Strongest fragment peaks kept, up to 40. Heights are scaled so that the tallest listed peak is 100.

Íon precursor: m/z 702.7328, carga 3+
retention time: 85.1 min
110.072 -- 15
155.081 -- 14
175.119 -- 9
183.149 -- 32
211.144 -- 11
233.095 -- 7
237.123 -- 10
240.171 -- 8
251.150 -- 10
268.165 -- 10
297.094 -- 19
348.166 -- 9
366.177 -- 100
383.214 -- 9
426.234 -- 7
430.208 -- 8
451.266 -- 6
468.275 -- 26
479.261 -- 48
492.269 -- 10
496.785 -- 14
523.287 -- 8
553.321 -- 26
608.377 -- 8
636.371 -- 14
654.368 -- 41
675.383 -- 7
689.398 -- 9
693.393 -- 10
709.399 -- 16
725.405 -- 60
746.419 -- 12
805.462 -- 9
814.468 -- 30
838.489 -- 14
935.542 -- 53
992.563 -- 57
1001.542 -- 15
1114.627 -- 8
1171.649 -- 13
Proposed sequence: DIHIPIGPTGLGPIATGLHAR
ID confidence: 99%
Formula: C95H156N28O26 | Precursor mass error: +1.0 ppm | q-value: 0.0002 | Taxon: Phaffia rhodozyma | Measured neutral mass: 2105.177 Da | Stretches of unproven order: D1-H3, P5-I6, P8-G10, G17-L18, H19-A20
Matched peaks: 110.072: imm. H, 155.081: internal-GP, 175.119: y1, 183.149: internal-IP-CO, 211.144: internal-IP, 251.150: internal-IH, 268.165: internal-PIG, 348.166: b3-H2O, 366.177: b3, 383.214: y3, 426.234: internal-PTGLG, 451.266: a4, 468.275: y9 2+, 479.261: b4, 492.269: b10-H2O 2+, 496.785: y10 2+, 523.287: internal-PIGPTG, 553.321: y5, 654.368: y6, 689.398: b6, 709.399: y15 2+, 725.405: y7, 746.419: b7, 805.462: y17-H2O 2+, 814.468: y17 2+, 838.489: y8, 935.542: y9, 992.563: y10, 1001.542: b10, 1114.627: b11, 1171.649: b12

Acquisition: In terms of species, the sample is from Phaffia rhodozyma. Sample details: strain: CBS 6938; genotype: wild type; material: cells; time: 12 h culture; extract: K-ε-GG ubiquitin remnant peptide enrichment. Enzymatic digestion was performed using trypsin. Peptides were fragmented with HCD and the spectra were recorded on Q Exactive HF-X.